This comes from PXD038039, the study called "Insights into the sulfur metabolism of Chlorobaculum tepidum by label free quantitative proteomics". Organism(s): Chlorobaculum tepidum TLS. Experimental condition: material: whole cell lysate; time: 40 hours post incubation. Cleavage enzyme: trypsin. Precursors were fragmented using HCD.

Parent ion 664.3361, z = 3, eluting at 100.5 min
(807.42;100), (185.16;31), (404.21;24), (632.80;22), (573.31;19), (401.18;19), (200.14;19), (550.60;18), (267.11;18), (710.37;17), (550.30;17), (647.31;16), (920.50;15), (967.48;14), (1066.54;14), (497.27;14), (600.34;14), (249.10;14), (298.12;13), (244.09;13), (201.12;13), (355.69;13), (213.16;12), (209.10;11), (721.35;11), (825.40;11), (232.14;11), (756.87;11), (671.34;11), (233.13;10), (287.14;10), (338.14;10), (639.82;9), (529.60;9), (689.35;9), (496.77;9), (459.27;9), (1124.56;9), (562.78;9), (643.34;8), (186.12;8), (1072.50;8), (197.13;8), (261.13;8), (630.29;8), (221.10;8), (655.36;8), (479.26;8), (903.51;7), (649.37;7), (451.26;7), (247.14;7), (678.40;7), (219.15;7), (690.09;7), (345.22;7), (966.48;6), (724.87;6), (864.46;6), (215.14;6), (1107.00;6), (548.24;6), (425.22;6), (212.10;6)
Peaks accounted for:
ion	m/z
a2	185.16
internal HA	209.10
b2	213.16
y2	232.14
internal M[+15.9949]L-CO	233.13
internal EH-H2O	249.10
internal M[+15.9949]L	261.13
internal EH	267.11
internal EHA	338.14
y3	345.22
y6 2+	355.69
y7 2+	404.21
b7-H2O 2+	425.22
a4	451.26
y4	459.27
b4	479.26
b5	550.30
y14 3+	550.60
y10 2+	562.78
y5	573.31
b6	649.37
y12-CH4SO 2+	689.35
y6	710.37
y12 2+	721.35
y13-CH4SO 2+	724.87
y13 2+	756.87
y7	807.42
y14 2+	825.40
y8	920.50
y10	1124.56
Top hit: VIEHAVW[+31.9898]GM[+15.9949]LPHNNLGR, 90%
PTMs: dioxidation on W7 and oxidation on M9
Formula: C87H135N27O25S
Matched intensity: 57%
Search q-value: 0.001